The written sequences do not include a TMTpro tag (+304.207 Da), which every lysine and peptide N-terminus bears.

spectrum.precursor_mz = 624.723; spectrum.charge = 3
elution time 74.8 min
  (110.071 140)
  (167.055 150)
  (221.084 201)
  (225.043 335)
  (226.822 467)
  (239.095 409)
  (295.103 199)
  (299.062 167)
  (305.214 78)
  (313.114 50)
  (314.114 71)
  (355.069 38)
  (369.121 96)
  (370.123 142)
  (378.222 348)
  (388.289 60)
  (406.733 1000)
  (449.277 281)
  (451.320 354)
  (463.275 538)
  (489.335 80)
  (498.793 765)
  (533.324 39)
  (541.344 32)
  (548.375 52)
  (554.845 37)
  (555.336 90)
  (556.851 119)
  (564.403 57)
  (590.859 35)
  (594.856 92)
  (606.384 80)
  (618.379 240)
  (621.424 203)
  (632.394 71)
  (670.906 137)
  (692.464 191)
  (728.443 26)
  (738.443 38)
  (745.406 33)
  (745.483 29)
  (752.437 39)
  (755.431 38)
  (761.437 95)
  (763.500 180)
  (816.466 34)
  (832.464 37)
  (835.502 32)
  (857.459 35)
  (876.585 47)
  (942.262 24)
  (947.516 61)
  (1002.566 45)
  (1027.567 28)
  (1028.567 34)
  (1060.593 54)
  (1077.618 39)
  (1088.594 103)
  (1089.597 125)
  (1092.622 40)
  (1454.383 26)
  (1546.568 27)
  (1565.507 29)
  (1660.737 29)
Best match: AIQ[Deamidated]HGLAIAAGIK
Confidence in the match: 0.99
Modifications: deamidation on Q3
Formula: C73[13C]14H148N18[15N]4O22
Calculated monoisotopic mass: 1871.1490 Da
Share of listed intensity explained: 50%
Bonds covered: 11 of 12
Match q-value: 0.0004
Neutral mass: 1871.147 Da
Marked peaks: 110.071 = imm. H; 305.214 = whole tag; 378.222 = b4 2+; 406.733 = b5 2+; 451.320 = y1; 463.275 = b6 2+; 489.335 = b2; 498.793 = b7 2+; 555.336 = b8 2+; 564.403 = y2; 590.859 = b9 2+; 618.379 = b3; 621.424 = y3; 692.464 = y4; 755.431 = b4; 763.500 = y5; 876.585 = y6

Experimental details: The sample was digested using trypsin. Instrument | Orbitrap Fusion Lumos.